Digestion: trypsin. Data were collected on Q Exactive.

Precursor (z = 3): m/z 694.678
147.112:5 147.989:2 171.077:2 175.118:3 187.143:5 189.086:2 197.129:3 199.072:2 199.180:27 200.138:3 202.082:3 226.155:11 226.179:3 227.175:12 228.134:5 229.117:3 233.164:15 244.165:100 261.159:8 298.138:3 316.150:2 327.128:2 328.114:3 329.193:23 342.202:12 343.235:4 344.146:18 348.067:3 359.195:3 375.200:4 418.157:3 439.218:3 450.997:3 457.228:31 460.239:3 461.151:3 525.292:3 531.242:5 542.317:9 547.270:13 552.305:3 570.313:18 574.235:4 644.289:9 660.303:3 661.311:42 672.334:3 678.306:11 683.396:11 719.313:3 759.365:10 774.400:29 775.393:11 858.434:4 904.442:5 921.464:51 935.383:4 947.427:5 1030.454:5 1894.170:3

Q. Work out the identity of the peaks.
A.
- y1 +K, 147.11
- y2 +P, 244.17
- y3 +D, 359.20
- y4 +T, 460.24
- y5 +S, 547.27
- y6 +N, 661.31
- y7 +L, 774.40
- y8 +F, 921.46
- b2 +LL, 227.18
- b3 +D, 342.20
- b4 +D, 457.23
- b5 +I, 570.31
- b6 +L, 683.40
- b8 +C(+45.99)D, 947.43
- y2-H2O, 226.16
- y6-NH3, 644.29
- y8-NH3, 904.44
- b4-H2O, 439.22
- b5-H2O, 552.31
- b9-H2O, 1030.45
- a2, 199.18
- a5, 542.32
- internal-ST-H2O, 171.08
- internal-ST, 189.09
- internal-LN-CO, 200.14
- internal-NS, 202.08
- internal-LN, 228.13
- internal-LD, 229.12
- internal-IF-CO, 233.16
- internal-IF, 261.16
- internal-LDD, 344.15
- internal-FLN, 375.20
- internal-NSTD, 418.16

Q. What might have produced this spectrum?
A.
  LLDDILC(+45.99)DTIFLNSTDPK (0.99)

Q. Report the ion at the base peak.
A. m/z 244.165, ion y2, the last 2 residues (PK), charge 1+.

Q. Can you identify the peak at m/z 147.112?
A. What appears at m/z 147.112 is y1, namely the last residue (K), charge 1+.

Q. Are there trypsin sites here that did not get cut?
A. No missed cleavages.